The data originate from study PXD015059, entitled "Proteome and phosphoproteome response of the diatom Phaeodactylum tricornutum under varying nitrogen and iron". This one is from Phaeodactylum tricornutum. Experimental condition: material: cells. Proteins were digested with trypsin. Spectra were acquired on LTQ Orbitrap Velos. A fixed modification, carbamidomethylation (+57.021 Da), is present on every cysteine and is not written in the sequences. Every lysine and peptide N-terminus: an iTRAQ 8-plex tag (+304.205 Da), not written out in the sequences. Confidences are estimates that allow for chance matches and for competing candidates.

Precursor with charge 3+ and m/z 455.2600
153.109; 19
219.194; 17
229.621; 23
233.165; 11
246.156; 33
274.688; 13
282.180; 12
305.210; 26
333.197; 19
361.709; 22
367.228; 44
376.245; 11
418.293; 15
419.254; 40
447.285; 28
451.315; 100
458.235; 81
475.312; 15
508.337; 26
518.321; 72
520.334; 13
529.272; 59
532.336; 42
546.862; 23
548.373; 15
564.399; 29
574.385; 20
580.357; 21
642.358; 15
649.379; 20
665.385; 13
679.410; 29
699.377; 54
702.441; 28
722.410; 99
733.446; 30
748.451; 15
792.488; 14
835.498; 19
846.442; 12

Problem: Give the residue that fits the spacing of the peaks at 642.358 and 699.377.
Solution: A gap of 57.019 fits glycine (G), residue mass 57.021.

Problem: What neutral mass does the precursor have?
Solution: The neutral mass is 1362.758 Da, from (m/z − 1.00728) × 3.

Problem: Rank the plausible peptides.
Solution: AAAFGLAPDAR
Certainty: very high, 99%
Could also be: none

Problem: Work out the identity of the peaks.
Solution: 722.410 [b5], 458.235 [y4], 518.321 [b3], 529.272 [y5], 699.377 [y7], 246.156 [y2], 447.285 [b2], 305.210 [intact tag], 229.621 [y4++], 835.498 [b6], 642.358 [y6], 665.385 [b4], 282.180 [internal-LAP], 846.442 [y8], 376.245 [b1]

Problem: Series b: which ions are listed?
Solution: b1, b2, b3, b4, b5 and b6.

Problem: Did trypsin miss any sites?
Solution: No missed sites.

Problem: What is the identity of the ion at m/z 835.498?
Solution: m/z 835.498 is labelled b6, which refers to the first 6 residues (AAAFGL), charge 1+.